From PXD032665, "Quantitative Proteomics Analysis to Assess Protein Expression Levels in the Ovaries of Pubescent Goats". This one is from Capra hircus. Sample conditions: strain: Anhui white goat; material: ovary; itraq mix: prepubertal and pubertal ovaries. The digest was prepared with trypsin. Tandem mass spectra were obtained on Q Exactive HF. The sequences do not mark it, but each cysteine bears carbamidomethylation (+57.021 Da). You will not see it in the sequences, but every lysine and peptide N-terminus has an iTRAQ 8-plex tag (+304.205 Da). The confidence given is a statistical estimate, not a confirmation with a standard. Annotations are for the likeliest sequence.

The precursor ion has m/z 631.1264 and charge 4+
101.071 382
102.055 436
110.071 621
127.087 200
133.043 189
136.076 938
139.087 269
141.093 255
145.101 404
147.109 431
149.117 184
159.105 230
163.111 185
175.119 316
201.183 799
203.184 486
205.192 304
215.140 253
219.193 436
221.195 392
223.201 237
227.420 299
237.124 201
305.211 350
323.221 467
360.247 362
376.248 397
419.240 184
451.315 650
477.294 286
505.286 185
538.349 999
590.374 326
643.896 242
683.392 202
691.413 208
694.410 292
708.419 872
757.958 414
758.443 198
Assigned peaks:
451.32	y1 +K
538.35	y2 +S
376.25	b1 +A
477.29	b2 +T
590.37	b3 +I
643.90	b6^2+ +TYK
708.42	b7^2+ +E
757.96	b8^2+ +V
101.07	immonium Q
102.06	immonium E
136.08	immonium Y
305.21	cleaved tag
Candidate sequences:
#1 ATITYKEVLEQVSK - very high, 99%
Formula: C93[13C]21H193N26[15N]3O33
Calculated monoisotopic mass: 2520.4931 Da
Precursor mass error: -6.6 ppm
Neutral mass: 2520.476 Da
Residues the ladder does not order: T4-K6, L9-V12